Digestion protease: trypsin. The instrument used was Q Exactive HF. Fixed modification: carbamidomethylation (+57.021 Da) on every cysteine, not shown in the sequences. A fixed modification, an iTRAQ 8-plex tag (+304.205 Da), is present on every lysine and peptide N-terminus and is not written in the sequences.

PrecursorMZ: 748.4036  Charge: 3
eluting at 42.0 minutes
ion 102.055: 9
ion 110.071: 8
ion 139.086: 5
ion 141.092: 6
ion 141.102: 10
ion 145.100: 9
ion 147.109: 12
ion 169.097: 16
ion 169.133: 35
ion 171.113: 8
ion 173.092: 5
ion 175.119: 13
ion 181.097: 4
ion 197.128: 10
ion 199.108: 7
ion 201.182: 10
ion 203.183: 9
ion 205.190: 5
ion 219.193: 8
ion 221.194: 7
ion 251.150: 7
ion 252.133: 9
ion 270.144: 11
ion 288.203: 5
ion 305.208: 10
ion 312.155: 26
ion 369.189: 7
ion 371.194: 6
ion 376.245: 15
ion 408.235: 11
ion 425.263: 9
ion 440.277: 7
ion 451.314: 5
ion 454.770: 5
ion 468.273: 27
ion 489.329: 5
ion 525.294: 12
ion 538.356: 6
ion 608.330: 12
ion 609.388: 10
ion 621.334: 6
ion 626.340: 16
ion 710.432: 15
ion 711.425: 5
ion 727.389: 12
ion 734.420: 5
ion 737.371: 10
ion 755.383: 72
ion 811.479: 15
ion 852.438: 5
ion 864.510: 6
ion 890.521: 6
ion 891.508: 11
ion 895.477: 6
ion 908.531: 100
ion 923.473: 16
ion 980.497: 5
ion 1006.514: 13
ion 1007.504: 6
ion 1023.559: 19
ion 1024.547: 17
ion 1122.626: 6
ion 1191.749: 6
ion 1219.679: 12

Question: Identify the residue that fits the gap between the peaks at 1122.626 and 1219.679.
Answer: For a gap of 97.053, the match is proline (P), with residue mass 97.053.

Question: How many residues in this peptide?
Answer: It has 18 residues.

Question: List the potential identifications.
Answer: YGTEPATPVDPTTAIHLR
How sure: very strong, 99%

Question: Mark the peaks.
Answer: 908.53 y8 | 755.38 b4 | 169.13 int. PV-CO | 468.27 b1 | 312.16 int. PVD | 1023.56 y9 | 626.34 b3 | 169.10 int. PA | 923.47 b6 | 710.43 y6 | 811.48 y7 | 175.12 y1 | 1006.51 b7-H2O | 525.29 b2 | 608.33 b3-H2O | 727.39 a4 | 1219.68 y11 | 408.24 y3-NH3 | 270.14 int. PAT | 891.51 y8-NH3 | 197.13 int. PV | 737.37 b4-H2O | 609.39 y5 | 141.10 int. PA-CO | 425.26 y3 | 252.13 int. PAT-H2O | 102.06 immonium E | 110.07 immonium H | 171.11 int. TP-CO | 440.28 a1 | 199.11 int. TP | 251.15 int. IH | 1122.63 y10 | 890.52 y8-H2O | 895.48 a6 | 621.33 int. PTTAIH | 371.19 int. PTTA | 852.44 b5 | 454.77 y8^2 | 173.09 int. AT | 288.20 y2 | 181.10 int. TP-H2O